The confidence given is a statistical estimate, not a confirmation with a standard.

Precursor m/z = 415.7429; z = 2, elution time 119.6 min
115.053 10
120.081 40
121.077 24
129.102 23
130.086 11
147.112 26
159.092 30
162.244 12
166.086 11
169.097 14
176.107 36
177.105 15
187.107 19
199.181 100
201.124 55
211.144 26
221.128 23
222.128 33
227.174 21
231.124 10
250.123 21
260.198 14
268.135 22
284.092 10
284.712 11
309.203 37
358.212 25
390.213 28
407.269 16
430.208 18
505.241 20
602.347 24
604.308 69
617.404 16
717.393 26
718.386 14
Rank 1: LLVDGWK
Probability correct: 99%
Precursor error: +1.8 ppm
Share of listed intensity explained: 39%
Bonds covered: 5 of 6
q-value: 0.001
Peak identities: 147.11 y1 +K, 390.21 y3 +GW, 505.24 y4 +D, 604.31 y5 +V, 717.39 y6 +L, 227.17 b2 +LL, 129.10 y1-18, 130.09 y1-17, 199.18 a2, 159.09 Imm-W

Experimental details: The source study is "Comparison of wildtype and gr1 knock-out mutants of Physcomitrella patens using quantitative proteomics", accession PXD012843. The sample was sourced from Physcomitrium patens. Conditions of this sample: material: protonema; treatment: low light; mixed genotypes: wild type background (plastid roGFP2 sensor line) and gr1 knockout. Digestion enzyme: trypsin. The fragmentation method was HCD, and the measurements were made on Q Exactive.